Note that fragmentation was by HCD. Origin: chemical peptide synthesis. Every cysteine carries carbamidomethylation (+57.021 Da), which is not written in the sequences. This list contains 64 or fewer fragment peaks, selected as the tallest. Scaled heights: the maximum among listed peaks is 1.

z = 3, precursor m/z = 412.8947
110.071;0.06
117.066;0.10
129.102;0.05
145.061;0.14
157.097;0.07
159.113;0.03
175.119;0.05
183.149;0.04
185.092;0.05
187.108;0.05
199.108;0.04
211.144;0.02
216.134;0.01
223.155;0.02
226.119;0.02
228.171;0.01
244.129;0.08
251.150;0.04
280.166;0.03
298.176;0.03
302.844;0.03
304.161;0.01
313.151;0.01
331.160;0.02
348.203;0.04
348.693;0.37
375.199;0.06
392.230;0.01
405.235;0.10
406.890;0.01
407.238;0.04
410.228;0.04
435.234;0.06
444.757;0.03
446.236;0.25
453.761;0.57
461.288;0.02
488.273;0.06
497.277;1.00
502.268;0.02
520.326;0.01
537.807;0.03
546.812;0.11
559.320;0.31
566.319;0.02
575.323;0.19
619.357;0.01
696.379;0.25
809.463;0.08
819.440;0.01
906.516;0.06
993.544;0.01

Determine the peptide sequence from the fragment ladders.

Given a precursor m/z of 412.8947 and a charge of 3+, the neutral mass equals 1235.662 Da.

Starting from water plus a proton (19.018), the y series reads from the C-terminus:
y1 175.119: +156.101 = R
y2 304.161: +129.042 = E
y3 375.199: +71.038 = A
y4 446.236: +71.037 = A
y5 559.320: +113.084 = L/I
y6 696.379: +137.059 = H
y7 809.463: +113.084 = L/I
y8 906.516: +97.053 = P
y9 993.544: +87.028 = S
Intact peptide (MH+) less the final y ion: 243.13 = a gap that may be D + K, or R + S (this step gives no order)

b series from the N-terminal end, starting value H+ (1.007):
b2 145.061: +144.054 = a gap that may be G + S (this step gives no order)
b3 244.129: +99.068 = V
b4 331.160: +87.031 = S

That gives [144.054 Da]VSPLHLAAER; these steps do not settle the rest. Any L could be I.

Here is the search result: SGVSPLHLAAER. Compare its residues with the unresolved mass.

144.054: SG, 144.053 by calculation
The peptide's calculated mass is 1235.662 Da.

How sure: very strong
Fragment matches: 110.07 is imm. H, 117.07 is a2, 129.10 is GV-CO internal, 145.06 is b2, 157.10 is GV internal, 159.11 is VS-CO internal, 175.12 is y1, 183.15 is PL-CO internal, 185.09 is SP internal, 187.11 is VS internal, 211.14 is PL internal, 216.13 is a3, 223.16 is LH-CO internal, 226.12 is b3-H2O, 244.13 is b3, 251.15 is LH internal, 280.17 is y5 2+, 298.18 is SPL internal, 304.16 is y2, 313.15 is b4-H2O, 331.16 is b4, 348.20 is PLH internal, 348.69 is y6 2+, 375.20 is y3, 405.24 is y7 2+, 406.89 is p-H2O 3+, 435.23 is SPLH internal, 444.76 is y8-H2O 2+, 446.24 is y4, 453.76 is y8 2+, 461.29 is PLHL internal, 488.27 is y9-H2O 2+, 497.28 is y9 2+, 537.81 is y10-H2O 2+, 546.81 is y10 2+, 559.32 is y5, 566.32 is y11-H2O 2+, 575.32 is y11 2+, 696.38 is y6, 809.46 is y7, 906.52 is y8, 993.54 is y9